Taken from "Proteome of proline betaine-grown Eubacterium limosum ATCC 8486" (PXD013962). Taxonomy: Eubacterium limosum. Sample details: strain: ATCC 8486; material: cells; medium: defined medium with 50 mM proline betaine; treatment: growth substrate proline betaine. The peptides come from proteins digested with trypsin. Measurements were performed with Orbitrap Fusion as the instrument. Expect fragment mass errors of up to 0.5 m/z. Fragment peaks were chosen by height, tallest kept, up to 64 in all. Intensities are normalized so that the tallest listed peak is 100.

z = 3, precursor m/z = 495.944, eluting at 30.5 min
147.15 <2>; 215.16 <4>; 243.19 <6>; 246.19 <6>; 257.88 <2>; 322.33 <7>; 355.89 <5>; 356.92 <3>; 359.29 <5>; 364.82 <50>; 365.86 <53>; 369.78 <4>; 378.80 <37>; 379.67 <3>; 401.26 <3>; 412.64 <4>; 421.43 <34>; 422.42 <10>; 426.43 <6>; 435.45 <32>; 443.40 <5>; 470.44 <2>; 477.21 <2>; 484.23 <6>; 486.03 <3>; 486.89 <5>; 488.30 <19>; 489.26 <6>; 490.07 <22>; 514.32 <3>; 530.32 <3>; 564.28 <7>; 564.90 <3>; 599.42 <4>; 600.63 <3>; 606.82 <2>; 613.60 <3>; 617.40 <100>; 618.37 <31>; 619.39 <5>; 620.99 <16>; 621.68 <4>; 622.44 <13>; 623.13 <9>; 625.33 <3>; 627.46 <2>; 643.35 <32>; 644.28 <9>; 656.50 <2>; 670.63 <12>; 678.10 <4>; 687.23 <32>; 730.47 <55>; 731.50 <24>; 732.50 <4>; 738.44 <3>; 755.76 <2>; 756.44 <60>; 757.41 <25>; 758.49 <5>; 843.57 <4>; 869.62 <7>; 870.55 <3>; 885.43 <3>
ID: IERDELLEELVK - near certain, 99%
Mods: none; Matched intensity: 76%; Bonds covered: 10 of 11; Order taken from the database: R3-D4
Interpreted peaks: y1 147.15, a2 215.16, b2 243.19, y2 246.19, y3 359.29, y6^2 365.86, b6^2 378.80, b7^2 435.45, y8^2 486.89, y4 488.30, y4 iso1 489.26, p-H2O^3 490.07, b4 514.32, b9^2 564.28, y5-H2O 599.42, y5 617.40, y5 iso1 618.37, b10^2 620.99, y10^2 622.44, b5-H2O 625.33, b5 643.35, b5 iso1 644.28, b11^2 670.63, y11^2 687.23, y6 730.47, y6 iso1 731.50, b6-H2O 738.44, b6 756.44, b6 iso1 757.41, y7 843.57, b7 869.62, b7 iso1 870.55